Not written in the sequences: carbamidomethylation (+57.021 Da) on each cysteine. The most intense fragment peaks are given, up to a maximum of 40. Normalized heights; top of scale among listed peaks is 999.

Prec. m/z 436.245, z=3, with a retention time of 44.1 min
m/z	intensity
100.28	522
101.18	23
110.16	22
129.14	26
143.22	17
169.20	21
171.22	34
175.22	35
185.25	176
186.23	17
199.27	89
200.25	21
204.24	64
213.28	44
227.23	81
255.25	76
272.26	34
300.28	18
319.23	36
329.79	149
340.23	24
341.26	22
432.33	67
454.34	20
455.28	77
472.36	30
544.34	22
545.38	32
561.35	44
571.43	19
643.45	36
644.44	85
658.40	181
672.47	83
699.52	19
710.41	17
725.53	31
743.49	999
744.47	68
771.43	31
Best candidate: VVGLEVNANHVR - strong
PTMs: none; Monoisotopic mass: 1305.7153 Da; Intensity explained: 26%; Bond coverage: 4 of 11; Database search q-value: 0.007; Precursor neutral mass: 1305.713 Da
Marked peaks: 100.28 = b2^2 | 185.25 = b4^2 | 199.27 = b2 | 175.22 = y1 | 171.22 = a2 | 110.16 = immonium H | 710.41 = y6

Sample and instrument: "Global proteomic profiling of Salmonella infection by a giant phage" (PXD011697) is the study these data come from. Recorded for this sample: organism: Salmonella enterica serovar Typhimurium; material: cells; medium: M9CA medium with glucose. The peptides come from proteins digested with trypsin. Mass spectrometer used: Orbitrap Fusion Lumos. Fragment masses are of low resolution, good to about 0.5 m/z.